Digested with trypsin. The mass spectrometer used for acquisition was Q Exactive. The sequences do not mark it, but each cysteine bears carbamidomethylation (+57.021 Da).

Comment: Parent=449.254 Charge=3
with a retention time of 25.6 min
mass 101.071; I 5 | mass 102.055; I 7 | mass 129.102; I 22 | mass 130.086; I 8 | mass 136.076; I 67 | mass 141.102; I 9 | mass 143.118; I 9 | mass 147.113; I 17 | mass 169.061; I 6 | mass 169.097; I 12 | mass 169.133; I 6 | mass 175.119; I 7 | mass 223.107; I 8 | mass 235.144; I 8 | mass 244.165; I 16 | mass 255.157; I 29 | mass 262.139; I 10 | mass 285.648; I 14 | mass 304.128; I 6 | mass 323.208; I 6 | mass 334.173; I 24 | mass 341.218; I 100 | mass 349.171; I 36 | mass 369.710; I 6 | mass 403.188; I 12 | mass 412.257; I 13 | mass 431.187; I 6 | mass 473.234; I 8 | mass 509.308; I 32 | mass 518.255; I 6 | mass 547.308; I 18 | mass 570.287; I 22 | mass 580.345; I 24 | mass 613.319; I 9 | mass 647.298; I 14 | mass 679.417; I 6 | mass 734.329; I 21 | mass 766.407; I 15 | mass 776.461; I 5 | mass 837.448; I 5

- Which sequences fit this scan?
  SKQEPPVAPAPPK
Confidence in the match: 0.99
Not ruled out: none

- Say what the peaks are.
  - 101.07: immonium Q
- 102.06: immonium E
- 129.10: y1-H2O+
- 130.09: y1-NH3+
- 141.10: internal-AP-CO
- 147.11: y1+
- 169.10: internal-AP
- 244.17: y2+
- 255.16: y5++
- 285.65: b5++
- 323.21: y3-H2O+
- 334.17: b6++
- 341.22: y3+
- 412.26: y4+
- 473.23: b4+
- 509.31: y5+
- 570.29: b5+
- 580.35: y6+
- 679.42: y7+
- 766.41: b7+
- 776.46: y8+
- 837.45: b8+

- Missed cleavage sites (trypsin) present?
  Cleavage was missed after K2, for a total of 1.

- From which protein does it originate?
  Uncharacterized protein (RAM_00170, A0A9R0U4E8), residues 134 to 146.

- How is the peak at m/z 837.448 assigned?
  The annotation at m/z 837.448 is b8+, which stands for the first 8 residues (SKQEPPVA), charge 1+.